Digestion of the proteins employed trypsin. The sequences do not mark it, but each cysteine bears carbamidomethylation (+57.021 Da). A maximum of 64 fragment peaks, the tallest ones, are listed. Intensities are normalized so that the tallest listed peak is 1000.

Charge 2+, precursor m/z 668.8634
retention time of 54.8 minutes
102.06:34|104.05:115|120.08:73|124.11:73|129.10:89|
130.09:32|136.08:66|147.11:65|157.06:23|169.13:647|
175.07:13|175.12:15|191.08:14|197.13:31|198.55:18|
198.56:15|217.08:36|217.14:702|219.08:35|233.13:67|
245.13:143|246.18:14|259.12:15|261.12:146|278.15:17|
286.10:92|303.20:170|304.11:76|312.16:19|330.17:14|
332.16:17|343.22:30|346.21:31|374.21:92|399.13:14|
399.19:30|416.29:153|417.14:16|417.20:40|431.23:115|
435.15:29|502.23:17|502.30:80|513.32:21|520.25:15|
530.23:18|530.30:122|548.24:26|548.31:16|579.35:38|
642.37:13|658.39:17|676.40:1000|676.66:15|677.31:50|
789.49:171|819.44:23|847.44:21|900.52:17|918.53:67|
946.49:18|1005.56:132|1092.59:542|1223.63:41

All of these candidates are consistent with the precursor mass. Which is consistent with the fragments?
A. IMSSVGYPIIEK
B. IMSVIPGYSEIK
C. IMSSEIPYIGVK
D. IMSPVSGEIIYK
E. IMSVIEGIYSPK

Final answer: C, IMSSEIPYIGVK. Matching the b and y ions to the spectrum gives 7 for A, 7 for B, 14 for C, 6 for D and 7 for E.

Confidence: 0.99
Peak assignments: 147.11 y1, 246.18 y2, 303.20 y3, 416.29 y4, 579.35 y5, 676.40 y6, 789.49 y7, 918.53 y8, 1005.56 y9, 1092.59 y10, 1223.63 y11, 245.13 b2, 332.16 b3, 548.24 b5, 129.10 y1-18, 130.09 y1-17, 900.52 y8-18, 530.23 b5-18, 217.14 a2, 520.25 a5, 157.06 internal SS-18, 175.07 internal SS, 191.08 internal MS-28, 217.08 internal SE, 219.08 internal MS, 233.13 internal PY-28, 261.12 internal PY, 286.10 internal SSE-18, 304.11 internal SSE, 312.16 internal SEI-18, 330.17 internal SEI, 374.21 internal IPY, 417.20 internal SSEI, 431.23 internal PYIG, 435.15 internal MSSE, 530.30 internal PYIGV, 102.06 immonium E, 104.05 immonium M, 136.08 immonium Y